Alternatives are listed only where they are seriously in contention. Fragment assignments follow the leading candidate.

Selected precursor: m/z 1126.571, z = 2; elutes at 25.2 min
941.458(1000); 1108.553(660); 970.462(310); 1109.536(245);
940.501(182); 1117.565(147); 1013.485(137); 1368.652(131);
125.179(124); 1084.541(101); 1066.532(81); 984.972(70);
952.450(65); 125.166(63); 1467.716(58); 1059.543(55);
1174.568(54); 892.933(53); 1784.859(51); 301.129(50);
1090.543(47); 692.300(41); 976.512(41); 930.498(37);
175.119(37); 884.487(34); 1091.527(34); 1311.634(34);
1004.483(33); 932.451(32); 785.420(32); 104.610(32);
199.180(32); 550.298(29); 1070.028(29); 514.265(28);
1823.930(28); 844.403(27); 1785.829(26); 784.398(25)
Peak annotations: 175.119 = y1 +R, 930.498 = y9, 1059.543 = y10 +E, 1174.568 = y11 +D, 1311.634 = y12 +H, 1368.652 = y13 +G, 1467.716 = y14 +V, 844.403 = y16^2 +GY, 1784.859 = y17 +P, 892.933 = y17^2, 941.458 = y18^2 +P, 984.972 = y19^2 +S, 1013.485 = y20^2 +G, 1070.028 = y21^2 +I, 785.420 = b8, 884.487 = b9 +V, 932.451 = y18-18^2, 1004.483 = y20-18^2, 199.180 = a2, 1117.565 = precursor-18^2, 514.265 = int PPGYV
Best match: LIGSPPGYVGHDEGGQLTEAVR [confident, 99%]
Mods: none
Theoretical neutral mass: 2251.1233 Da
Bond coverage: 13 of 21
Protein match: ATPase AAA-2 domain protein (Amuc_0059, B2ULB6)
Measured neutral mass: 2251.127 Da
Order not shown by the fragments: G7-Y8, G14-V21

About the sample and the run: The material is from Akkermansia muciniphila ATCC BAA-835. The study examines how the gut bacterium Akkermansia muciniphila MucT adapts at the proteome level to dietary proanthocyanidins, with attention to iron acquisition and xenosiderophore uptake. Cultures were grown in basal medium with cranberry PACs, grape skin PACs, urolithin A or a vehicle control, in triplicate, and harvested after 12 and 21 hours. Sample details: strain: MucT (ATCC BAA-835); material: cells; medium: basal medium; treatment: vehicle control; time: 21 h. Cleaved with trypsin. MS/MS on Orbitrap Exploris 480, fragmentation by HCD.